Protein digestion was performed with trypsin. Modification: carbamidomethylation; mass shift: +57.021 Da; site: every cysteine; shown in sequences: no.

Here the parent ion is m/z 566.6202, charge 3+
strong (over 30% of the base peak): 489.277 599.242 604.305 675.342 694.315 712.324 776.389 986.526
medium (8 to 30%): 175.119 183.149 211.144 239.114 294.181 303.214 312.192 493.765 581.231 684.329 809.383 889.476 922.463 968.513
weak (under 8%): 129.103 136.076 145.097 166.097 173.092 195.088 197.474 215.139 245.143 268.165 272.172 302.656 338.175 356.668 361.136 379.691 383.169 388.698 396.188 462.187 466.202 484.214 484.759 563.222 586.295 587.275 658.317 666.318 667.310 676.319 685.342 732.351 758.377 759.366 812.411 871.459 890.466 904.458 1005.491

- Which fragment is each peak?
  y1 +R at 175.119; y2 +K at 303.214; y4 +GE at 489.277; y4(2+) at 245.143; y5 +N[Deamidated] at 604.305; y5(2+) at 302.656; y6 +A at 675.342; y6(2+) at 338.175; y7 +T at 776.389; y7(2+) at 388.698; y8 +L at 889.476; y9 +P at 986.526; y9(2+) at 493.765; b2 +HT at 239.114; b4 +GS at 383.169; b5 +T at 484.214; b6 +D at 599.242; b7 +I at 712.324; b7(2+) at 356.668; b8 +P at 809.383; b9 +L at 922.463; y5-H2O at 586.295; y5-NH3 at 587.275; y6-NH3 at 658.317; y7-H2O at 758.377; y7-NH3 at 759.366; y7-H2O(2+) at 379.691; y8-H2O at 871.459; y9-H2O at 968.513; y9-H2O(2+) at 484.759; b5-H2O at 466.202; b6-H2O at 581.231; b7-H2O at 694.315; b8-H2O(2+) at 396.188; b9-H2O at 904.458; b10-H2O at 1005.491; a7 at 684.329; internal TA-CO at 145.097; internal TA at 173.092; internal IP-CO at 183.149; internal IP at 211.144; internal LT at 215.139; internal PLT-H2O at 294.181; internal PLT at 312.192; internal GSTD at 361.136

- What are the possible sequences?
  HTGSTDIPLTAN[Deamidated]GEKR
Assignment confidence: 0.98
Alternatives: -